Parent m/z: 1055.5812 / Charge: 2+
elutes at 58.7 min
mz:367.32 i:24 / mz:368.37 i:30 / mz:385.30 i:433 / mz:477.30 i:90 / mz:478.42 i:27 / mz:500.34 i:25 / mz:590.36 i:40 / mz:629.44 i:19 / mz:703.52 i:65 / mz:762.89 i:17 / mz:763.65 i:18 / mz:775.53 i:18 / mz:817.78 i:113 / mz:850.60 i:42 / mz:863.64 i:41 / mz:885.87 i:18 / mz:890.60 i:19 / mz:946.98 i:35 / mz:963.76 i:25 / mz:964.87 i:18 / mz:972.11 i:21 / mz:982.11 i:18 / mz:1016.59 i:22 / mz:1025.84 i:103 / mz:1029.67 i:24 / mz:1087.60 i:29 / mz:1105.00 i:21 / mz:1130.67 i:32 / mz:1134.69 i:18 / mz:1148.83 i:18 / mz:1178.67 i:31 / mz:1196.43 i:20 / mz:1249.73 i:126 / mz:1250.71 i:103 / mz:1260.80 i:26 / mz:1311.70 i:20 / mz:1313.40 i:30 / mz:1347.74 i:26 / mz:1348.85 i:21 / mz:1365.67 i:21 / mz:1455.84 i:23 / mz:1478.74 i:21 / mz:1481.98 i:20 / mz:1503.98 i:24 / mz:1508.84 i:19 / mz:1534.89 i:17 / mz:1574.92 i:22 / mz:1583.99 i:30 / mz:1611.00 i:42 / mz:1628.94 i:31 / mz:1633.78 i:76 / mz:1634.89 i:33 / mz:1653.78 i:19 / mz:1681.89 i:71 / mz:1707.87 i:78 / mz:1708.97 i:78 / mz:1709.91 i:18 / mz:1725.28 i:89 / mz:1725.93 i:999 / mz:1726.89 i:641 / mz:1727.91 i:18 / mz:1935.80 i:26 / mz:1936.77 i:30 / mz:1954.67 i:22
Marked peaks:
y3+ +PIR: 385.30
y4+ +D: 500.34
y5+ +E: 629.44
y10+: 1260.80
y13++ +LLF: 817.78
b2+ +(itraq8)-GD: 477.30
b3+ +L: 590.36
b4+ +L: 703.52
b5+ +F: 850.60
b6+ +L: 963.76
b8+ +TN: 1178.67
b10+ +FR: 1481.98
b11+ +E: 1611.00
b12+ +D: 1725.93
b12++: 863.64
y3-H2O+: 367.32
y3-NH3+: 368.37
y8-NH3+: 1029.67
y9-NH3+: 1130.67
b12-H2O+: 1707.87
b2+ M+1: 478.42
b6+ M+1: 964.87
b12+ M+1: 1726.89
Candidate peptides:
  (itraq8)-GDLLFLTNFREDPIR - 0.99
Share of listed intensity explained: 67%; Bonds covered: 9 of 14; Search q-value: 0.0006; Precursor neutral mass: 2109.148 Da; Order not fixed by the main ion series: G1-D2, T7-N8, F9-R10, P13-R15

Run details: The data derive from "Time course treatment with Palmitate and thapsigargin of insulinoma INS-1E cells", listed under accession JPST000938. Organism(s): Rattus rattus. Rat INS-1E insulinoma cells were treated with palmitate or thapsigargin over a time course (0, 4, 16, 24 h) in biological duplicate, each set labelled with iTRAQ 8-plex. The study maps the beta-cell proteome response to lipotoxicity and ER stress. Experimental condition: material: INS-1E insulinoma cells; strain: INS-1E. The proteins underwent trypsin digestion. MS2 spectra: CID, acquired on LTQ Orbitrap Velos. The fragment scans are low resolution (about ±0.5 m/z).